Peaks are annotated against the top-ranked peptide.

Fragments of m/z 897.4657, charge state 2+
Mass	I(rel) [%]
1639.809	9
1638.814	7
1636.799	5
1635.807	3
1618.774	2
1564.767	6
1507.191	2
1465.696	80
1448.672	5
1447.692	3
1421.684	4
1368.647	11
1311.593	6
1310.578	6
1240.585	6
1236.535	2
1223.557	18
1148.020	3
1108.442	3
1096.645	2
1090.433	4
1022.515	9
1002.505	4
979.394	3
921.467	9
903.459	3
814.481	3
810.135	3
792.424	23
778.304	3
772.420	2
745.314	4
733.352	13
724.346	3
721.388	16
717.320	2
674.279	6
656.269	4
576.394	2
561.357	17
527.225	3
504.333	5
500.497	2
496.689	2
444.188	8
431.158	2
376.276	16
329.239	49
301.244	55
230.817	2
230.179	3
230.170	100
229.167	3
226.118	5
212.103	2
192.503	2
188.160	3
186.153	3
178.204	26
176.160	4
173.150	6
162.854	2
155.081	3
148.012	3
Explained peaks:
m/z 155.08: int. PG
m/z 226.12: int. PGA
m/z 230.17: intact tag
m/z 301.24: a_1+
m/z 329.24: b_1+
m/z 376.28: y_1+
m/z 444.19: int. PGAW(diox)
m/z 504.33: y_2+
m/z 561.36: y_3+
m/z 674.28: int. PGAW(diox)TE
m/z 721.39: y_4+
m/z 724.35: y_11-H2O++
m/z 733.35: y_11++
m/z 772.42: b_5+
m/z 792.42: y_5+
m/z 903.46: y_6-H2O+
m/z 921.47: y_6+
m/z 1002.51: b_7+
m/z 1022.52: y_7+
m/z 1223.56: y_8-NH3+
m/z 1240.59: y_8+
m/z 1368.65: y_10+
m/z 1447.69: y_11-H2O+
m/z 1448.67: y_11-NH3+
m/z 1465.70: y_11+
Suggested sequence: (tmt)-VPGAW(diox)TEAC(cam)GQK(tmt), probability 90%
Theoretical neutral mass: 1792.9184 Da; Matched intensity: 75%; Cleavages seen: 10 of 11; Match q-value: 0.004; Protein: Cytosolic 10-formyltetrahydrofolate dehydrogenase (Aldh1l1, Q8R0Y6); Position in protein: 230-241; Order not shown by the fragments: G3-A4

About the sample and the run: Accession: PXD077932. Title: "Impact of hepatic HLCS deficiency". Source organism: Mus musculus. Sample conditions: run type: fraction series; material: liver; genotype: Hlcs floxed; time: 24 h fasted; tmt mix: eGFP-injected control and iCre-injected Hlcs liver knockout; fraction: 8. Digestion enzyme: trypsin. The spectra come from Orbitrap Fusion Lumos, and fragmentation was by HCD.